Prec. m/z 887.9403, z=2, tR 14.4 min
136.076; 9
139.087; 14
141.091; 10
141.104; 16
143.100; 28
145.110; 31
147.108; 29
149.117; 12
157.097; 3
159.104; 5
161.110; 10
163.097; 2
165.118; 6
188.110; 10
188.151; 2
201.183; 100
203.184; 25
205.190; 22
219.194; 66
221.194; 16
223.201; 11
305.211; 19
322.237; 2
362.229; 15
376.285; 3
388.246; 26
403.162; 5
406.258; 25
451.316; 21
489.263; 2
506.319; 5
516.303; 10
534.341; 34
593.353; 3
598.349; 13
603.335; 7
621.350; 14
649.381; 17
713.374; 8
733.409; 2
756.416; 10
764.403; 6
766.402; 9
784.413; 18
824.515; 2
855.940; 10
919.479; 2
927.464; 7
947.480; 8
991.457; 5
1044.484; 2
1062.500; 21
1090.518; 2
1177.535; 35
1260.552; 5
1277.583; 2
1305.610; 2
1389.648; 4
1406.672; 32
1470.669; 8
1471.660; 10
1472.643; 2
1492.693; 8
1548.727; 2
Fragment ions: y(1) +K(+304.21) at 451.316, y(2) +M(+15.99) at 598.349, y(3) +D at 713.374, y(5) +YD at 991.457, b(1) +(+304.21)-T at 406.258, b(3) +QS at 621.350, b(4) +Y at 784.413, b(5) +Y at 947.480, b(6) +D at 1062.500, b(7) +D at 1177.535, y(3)-CH4SO at 649.381, y(4)-CH4SO at 764.403, y(5)-CH4SO at 927.464, b(2)-H2O at 516.303, b(3)-H2O at 603.335, b(4)-H2O at 766.402, b(6)-H2O at 1044.484, a(2) at 506.319, a(3) at 593.353, a(4) at 756.416, a(5) at 919.479, precursor-CH4SO^2+ at 855.940, immonium Y at 136.076, tag ion at 305.211
Peptide candidates:
1) (+304.21)-TQSYYDDM(+15.99)K(+304.21) (99%)
Mods: an iTRAQ 8-plex tag on the N-terminus, oxidation on M8 and an iTRAQ 8-plex tag on K9
Precursor error: -2.5 ppm
Bond coverage: 7 of 8
Order taken from the database: Q2-S3

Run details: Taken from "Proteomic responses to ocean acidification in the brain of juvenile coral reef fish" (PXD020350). The origin of the sample is Acanthochromis polyacanthus. Conditions of this sample: material: whole brain; time: juvenile, 5 weeks old; extract: protein, tryptic peptides, SCX fractionated; mixed channels: control and elevated CO2 (short-term, long-term, inter-generational) for sensitive and tolerant parental phenotypes. Digested with trypsin. The instrument in this experiment was Q Exactive HF.